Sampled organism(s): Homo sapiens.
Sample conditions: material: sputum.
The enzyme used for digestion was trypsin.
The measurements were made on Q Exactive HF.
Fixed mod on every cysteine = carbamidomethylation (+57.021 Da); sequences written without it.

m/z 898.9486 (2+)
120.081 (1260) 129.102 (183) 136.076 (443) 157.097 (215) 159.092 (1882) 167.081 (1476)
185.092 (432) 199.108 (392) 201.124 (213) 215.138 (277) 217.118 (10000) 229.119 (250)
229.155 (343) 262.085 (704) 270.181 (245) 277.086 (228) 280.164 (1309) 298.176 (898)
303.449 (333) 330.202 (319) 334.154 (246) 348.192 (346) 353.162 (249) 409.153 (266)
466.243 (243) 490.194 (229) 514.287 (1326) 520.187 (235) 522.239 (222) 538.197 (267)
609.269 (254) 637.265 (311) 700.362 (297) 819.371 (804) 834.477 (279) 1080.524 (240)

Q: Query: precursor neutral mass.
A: Multiplying (m/z − 1.00728) by 2 gives a neutral mass of 1795.883 Da.

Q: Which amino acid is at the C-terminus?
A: T (threonine).

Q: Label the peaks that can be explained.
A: 120.081 Imm-F, 157.097 int PS-CO, 159.092 Imm-W, 167.081 int PS-H2O, 185.092 int PS, 199.108 y2-H2O, 201.124 a2, 217.118 y2, 229.119 b2, 262.085 int M[+15.9949]N, 277.086 int EM[+15.9949], 280.164 int PSL-H2O, 298.176 int PSL, 330.202 y3, 334.154 int FW, 348.192 int FIS, 409.153 int M[+15.9949]NF, 490.194 b4, 514.287 y5, 522.239 int M[+15.9949]NFI, 538.197 int EM[+15.9949]NF, 609.269 a5, 637.265 b5, 700.362 y6, 819.371 b7-H2O

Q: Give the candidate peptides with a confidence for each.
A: VEM[+15.9949]NFISLFWPSLPT (almost certain)

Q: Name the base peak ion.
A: The m/z 217.118 peak is y2, meaning the last 2 residues (PT), charge 1+.